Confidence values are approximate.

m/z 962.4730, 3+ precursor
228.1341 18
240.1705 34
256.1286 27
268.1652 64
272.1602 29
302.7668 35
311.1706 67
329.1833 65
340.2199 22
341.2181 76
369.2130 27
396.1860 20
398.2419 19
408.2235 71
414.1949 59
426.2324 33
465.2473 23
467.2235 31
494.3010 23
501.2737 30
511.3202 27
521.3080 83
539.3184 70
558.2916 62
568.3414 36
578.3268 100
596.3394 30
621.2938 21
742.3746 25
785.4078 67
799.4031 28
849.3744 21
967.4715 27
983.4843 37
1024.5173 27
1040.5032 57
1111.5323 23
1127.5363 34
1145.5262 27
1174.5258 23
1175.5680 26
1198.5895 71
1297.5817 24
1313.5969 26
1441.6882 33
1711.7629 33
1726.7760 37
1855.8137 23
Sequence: GLTGPIGPP(ox)GPAGAP(ox)GDKGESGPSGP(ox)AGPTGAR
Match confidence: 35%
Observed mass: 2884.397 Da
Fragment matches: 256.13: int TGP | 268.17: int GPI | 272.16: b3 | 311.17: b4-H2O | 329.18: b4 | 369.21: int LTGP | 396.19: int P(ox)GPAG | 408.22: b5-H2O | 414.19: int P(ox)GDK | 426.23: b5 | 467.22: int P(ox)GPAGA | 501.27: y5 | 511.32: a6 | 521.31: b6-H2O | 539.32: b6 | 558.29: y6 | 568.34: a7 | 578.33: b7-H2O | 596.34: b7 | 742.37: y8 | 799.40: y9 | 983.48: y11 | 1040.50: y12 | 1127.54: y13 | 1145.53: y26^2 | 1313.60: y15 | 1441.69: y16 | 1726.78: y19

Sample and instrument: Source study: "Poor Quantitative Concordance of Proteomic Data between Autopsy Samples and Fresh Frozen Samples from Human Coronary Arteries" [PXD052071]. In terms of species, the sample is from Homo sapiens. Conditions of this sample: material: left anterior descending coronary artery, distal segment. Proteolysis: trypsin. These are HCD spectra acquired on Q Exactive HF.